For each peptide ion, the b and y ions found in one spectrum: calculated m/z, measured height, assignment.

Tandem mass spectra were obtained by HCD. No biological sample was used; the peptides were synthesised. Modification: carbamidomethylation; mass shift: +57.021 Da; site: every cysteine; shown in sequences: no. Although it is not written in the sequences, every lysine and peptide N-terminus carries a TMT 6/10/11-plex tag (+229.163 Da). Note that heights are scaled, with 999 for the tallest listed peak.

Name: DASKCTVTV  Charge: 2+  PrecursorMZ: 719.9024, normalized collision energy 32
mz:219.134 ab:50 [y2]
mz:345.197 ab:180 [b1]
mz:416.234 ab:60 [b2]
mz:430.766 ab:80 [b4(2+)]
mz:503.266 ab:30 [b3]
mz:510.781 ab:110 [b5(2+)]
mz:547.807 ab:40 [y8(2+)]
mz:561.305 ab:470 [b6(2+)]
mz:610.839 ab:999 [b7(2+)]
mz:661.363 ab:619 [b8(2+)]
mz:936.539 ab:20 [y6]
mz:1023.571 ab:30 [y7]
mz:1094.608 ab:60 [y8]
mz:1121.603 ab:10 [b6]

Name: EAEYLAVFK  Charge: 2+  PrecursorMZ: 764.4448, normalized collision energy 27
mz:359.213 ab:579 [b1]
mz:376.276 ab:699 [y1]
mz:430.250 ab:290 [b2]
mz:523.344 ab:999 [y2]
mz:559.292 ab:809 [b3]
mz:622.413 ab:619 [y3]
mz:693.450 ab:949 [y4]
mz:722.356 ab:659 [b4]
mz:806.534 ab:470 [y5]
mz:835.440 ab:719 [b5]
mz:906.477 ab:589 [b6]
mz:969.597 ab:400 [y6]
mz:1005.545 ab:509 [b7]
mz:1098.640 ab:190 [y7]
mz:1152.614 ab:240 [b8]
mz:1169.677 ab:330 [y8]

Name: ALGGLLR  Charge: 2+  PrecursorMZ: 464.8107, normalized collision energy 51
mz:175.119 ab:999 [y1]
mz:258.169 ab:10 [y5(2+)]
mz:288.203 ab:80 [y2]
mz:301.207 ab:709 [b1]
mz:401.287 ab:20 [y3]
mz:414.291 ab:310 [b2]
mz:458.309 ab:40 [y4]
mz:471.313 ab:739 [b3]
mz:515.330 ab:70 [y5]
mz:528.334 ab:849 [b4]
mz:628.414 ab:30 [y6]
mz:641.418 ab:40 [b5]

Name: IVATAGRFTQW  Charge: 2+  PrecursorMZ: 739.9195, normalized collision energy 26
mz:205.097 ab:50 [y1]
mz:333.156 ab:100 [y2]
mz:343.254 ab:999 [b1]
mz:442.323 ab:420 [b2]
mz:449.787 ab:110 [b7(2+)]
mz:513.360 ab:240 [b3]
mz:523.321 ab:40 [b8(2+)]
mz:614.407 ab:150 [b4]
mz:637.875 ab:120 [b10(2+)]
mz:685.445 ab:110 [b5]
mz:742.466 ab:70 [b6]
mz:794.394 ab:80 [y6]
mz:865.432 ab:110 [y7]
mz:966.479 ab:140 [y8]
mz:1037.516 ab:290 [y9]
mz:1136.585 ab:360 [y10]

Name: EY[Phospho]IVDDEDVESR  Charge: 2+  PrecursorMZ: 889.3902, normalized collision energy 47
mz:175.119 ab:629 [y1]
mz:262.151 ab:999 [y2]
mz:359.213 ab:749 [b1]
mz:391.194 ab:90 [y3]
mz:490.262 ab:549 [y4]
mz:602.242 ab:509 [b2]
mz:605.289 ab:120 [y5]
mz:715.327 ab:250 [b3]
mz:734.332 ab:170 [y6]
mz:814.395 ab:80 [b4]
mz:849.358 ab:90 [y7]
mz:929.422 ab:90 [b5]
mz:1044.449 ab:70 [b6]
mz:1063.454 ab:20 [y9]
mz:1288.518 ab:30 [b8]